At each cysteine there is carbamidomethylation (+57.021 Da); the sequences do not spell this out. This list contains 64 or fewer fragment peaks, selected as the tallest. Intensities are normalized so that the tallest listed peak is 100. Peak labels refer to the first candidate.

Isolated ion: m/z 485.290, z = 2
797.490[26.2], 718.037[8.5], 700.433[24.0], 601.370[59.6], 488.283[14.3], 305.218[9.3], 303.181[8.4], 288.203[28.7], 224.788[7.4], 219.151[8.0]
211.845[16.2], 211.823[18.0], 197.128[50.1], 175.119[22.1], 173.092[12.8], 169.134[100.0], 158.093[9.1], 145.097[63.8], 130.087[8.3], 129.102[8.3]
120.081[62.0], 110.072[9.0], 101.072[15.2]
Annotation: 175.12 [y1], 288.20 [y2], 488.28 [y4], 601.37 [y5], 700.43 [y6], 797.49 [y7], 173.09 [b2], 158.09 [y1-NH3], 145.10 [a2], 169.13 [int PV-CO], 197.13 [int PV]
ID: TAPVLAELR
Confidence: 99%
PTMs: none
Formula: C43H76N12O13
Calculated monoisotopic mass: 968.5655 Da
Explained intensity: 70%
Backbone bonds with an ion: 6 of 8
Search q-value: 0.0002
Organism: Cupriavidus necator

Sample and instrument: Taxonomy: Cupriavidus necator H16. Biotinylated promoter DNA on streptavidin magnetic beads pulled down proteins from French-press lysates. Eluates were separated by SDS-PAGE, then in-gel reduced, alkylated and trypsin-digested, and desalted on C18 StageTips. Analysis used a 50 cm C18 nanoLC column on a Q Exactive HF, DDA top10 HCD. Recorded for this sample: strain: Re2058/pCB113 (derived from H16); material: promoter pull-down eluate from crude protein extract; medium: mineral salts medium with canola oil and urea; treatment: promoter DNA pull-down. The protease here was trypsin. What were the spectra measured on? Q Exactive HF. Where isotope peaks gave a fragment's charge, it was converted to its singly charged m/z.